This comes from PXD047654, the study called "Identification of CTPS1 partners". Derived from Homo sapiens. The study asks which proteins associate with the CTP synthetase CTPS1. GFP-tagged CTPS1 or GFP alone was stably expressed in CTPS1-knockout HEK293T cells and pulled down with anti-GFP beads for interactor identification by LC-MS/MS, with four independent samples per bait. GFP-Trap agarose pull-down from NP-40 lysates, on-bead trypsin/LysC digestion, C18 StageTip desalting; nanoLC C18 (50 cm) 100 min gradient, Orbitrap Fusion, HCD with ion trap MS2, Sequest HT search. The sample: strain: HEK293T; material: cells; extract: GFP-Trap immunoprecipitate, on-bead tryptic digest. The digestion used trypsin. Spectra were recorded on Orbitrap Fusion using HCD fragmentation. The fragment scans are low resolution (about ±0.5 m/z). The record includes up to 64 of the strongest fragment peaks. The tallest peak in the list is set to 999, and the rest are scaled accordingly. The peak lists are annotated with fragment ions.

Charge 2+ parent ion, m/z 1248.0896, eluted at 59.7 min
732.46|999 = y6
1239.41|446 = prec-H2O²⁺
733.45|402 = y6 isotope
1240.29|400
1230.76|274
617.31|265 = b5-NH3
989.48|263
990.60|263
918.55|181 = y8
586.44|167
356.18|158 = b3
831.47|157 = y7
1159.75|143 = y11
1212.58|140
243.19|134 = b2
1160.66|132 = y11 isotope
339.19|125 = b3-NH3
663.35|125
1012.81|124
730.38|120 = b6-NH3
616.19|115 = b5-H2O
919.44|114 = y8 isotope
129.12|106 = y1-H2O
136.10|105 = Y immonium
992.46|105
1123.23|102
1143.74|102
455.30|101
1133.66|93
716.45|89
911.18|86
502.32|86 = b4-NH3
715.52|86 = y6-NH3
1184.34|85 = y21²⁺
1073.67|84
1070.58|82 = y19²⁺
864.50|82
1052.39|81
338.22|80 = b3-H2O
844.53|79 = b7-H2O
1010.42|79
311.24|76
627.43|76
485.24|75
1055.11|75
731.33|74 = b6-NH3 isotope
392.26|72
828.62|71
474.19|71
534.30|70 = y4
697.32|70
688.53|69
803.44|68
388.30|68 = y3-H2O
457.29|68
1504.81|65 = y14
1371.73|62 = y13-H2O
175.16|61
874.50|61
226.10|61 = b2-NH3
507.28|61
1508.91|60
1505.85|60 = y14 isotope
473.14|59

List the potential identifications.
QNLYDLDEDDDGIASVPTKQMK, probability 99%